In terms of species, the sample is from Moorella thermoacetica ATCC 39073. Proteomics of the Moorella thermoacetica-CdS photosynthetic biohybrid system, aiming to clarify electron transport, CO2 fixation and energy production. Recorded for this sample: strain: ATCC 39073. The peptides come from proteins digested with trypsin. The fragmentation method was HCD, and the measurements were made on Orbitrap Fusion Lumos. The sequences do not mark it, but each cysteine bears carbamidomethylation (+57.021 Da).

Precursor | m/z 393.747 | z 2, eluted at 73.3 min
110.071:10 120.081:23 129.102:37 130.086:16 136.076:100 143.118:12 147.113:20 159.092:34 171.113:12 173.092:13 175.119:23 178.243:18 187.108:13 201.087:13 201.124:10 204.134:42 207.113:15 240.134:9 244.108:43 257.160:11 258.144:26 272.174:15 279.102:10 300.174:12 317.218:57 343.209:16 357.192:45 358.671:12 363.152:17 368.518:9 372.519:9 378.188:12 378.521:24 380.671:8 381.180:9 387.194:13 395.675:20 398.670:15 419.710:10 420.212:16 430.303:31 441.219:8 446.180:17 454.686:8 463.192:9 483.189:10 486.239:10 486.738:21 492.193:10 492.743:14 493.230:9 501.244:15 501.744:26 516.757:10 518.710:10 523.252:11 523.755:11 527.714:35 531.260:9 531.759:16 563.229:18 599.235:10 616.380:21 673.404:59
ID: LGWLLGK (99%)
Modifications: none
Monoisotopic mass: 785.4800 Da
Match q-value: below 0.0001
Taxon: Moorella thermoacetica
Annotated peaks: 129.102 y1-H2O; 130.086 y1-NH3; 143.118 a2; 147.113 y1; 159.092 immonium W; 171.113 b2; 187.108 y2-NH3; 204.134 y2; 317.218 y3; 357.192 b3; 430.303 y4; 616.380 y5; 673.404 y6